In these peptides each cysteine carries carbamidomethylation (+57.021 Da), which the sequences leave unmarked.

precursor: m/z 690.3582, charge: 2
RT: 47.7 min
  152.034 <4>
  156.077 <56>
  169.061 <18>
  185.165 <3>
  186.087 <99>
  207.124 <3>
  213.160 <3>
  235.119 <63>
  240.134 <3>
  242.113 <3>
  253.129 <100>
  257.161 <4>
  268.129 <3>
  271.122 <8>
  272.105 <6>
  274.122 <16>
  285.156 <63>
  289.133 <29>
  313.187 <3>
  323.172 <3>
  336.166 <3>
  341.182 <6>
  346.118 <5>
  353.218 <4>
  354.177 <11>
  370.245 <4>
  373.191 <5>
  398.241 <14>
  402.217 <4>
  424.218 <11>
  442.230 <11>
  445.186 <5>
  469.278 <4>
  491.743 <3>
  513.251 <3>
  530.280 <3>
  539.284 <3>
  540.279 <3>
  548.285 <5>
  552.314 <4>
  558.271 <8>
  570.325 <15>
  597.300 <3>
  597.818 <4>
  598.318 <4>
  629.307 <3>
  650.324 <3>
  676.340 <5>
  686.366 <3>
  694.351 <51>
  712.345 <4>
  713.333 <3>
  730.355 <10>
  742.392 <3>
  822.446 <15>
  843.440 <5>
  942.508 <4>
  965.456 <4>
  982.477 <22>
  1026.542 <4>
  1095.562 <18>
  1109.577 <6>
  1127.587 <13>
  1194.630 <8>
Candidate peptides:
1. GQVLCKPGSVTPH: firm
Monoisotopic mass: 1378.7027 Da; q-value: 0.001; Protein: Elongation factor Tu (tuf1, Q5LMR5); Location: 287-299; Taxon: Ruegeria pomeroyi; Neutral mass: 1378.702 Da
Peaks accounted for: 156.077 [y1+], 253.129 [y2+], 354.177 [y3+], 540.279 [y5+], 597.300 [y6+], 694.351 [y7+], 822.446 [y8+], 982.477 [y9+], 491.743 [y9++], 1095.562 [y10+], 548.285 [y10++], 1194.630 [y11+], 597.818 [y11++], 186.087 [b2+], 285.156 [b3+], 398.241 [b4+], 558.271 [b5+], 686.366 [b6+], 1026.542 [b10+], 1127.587 [b11+], 235.119 [y2-H2O+], 336.166 [y3-H2O+], 676.340 [y7-H2O+], 965.456 [y9-NH3+], 539.284 [y10-H2O++], 169.061 [b2-NH3+], 268.129 [b3-NH3+], 1109.577 [b11-H2O+], 257.161 [a3+], 370.245 [a4+], 185.165 [VL-CO internal], 213.160 [VL internal], 242.113 [PGS internal], 274.122 [LC internal], 289.133 [CK internal], 341.182 [PGSV internal], 373.191 [VLC internal], 402.217 [LCK internal], 442.230 [PGSVT internal], 598.318 [y11++ iso1]

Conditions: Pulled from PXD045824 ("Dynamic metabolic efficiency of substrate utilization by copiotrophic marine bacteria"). Species in the dataset: Alteromonas macleodii and Ruegeria pomeroyi DSS-3. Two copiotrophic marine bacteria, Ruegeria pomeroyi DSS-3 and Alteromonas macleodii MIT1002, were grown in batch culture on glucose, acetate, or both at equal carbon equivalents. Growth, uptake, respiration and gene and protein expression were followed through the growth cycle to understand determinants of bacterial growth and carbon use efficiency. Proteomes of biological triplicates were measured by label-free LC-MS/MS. Conditions of this sample: strain: DSS-3; material: cells; medium: acetate. Enzyme: trypsin. Mass spectrometer used: Orbitrap Fusion.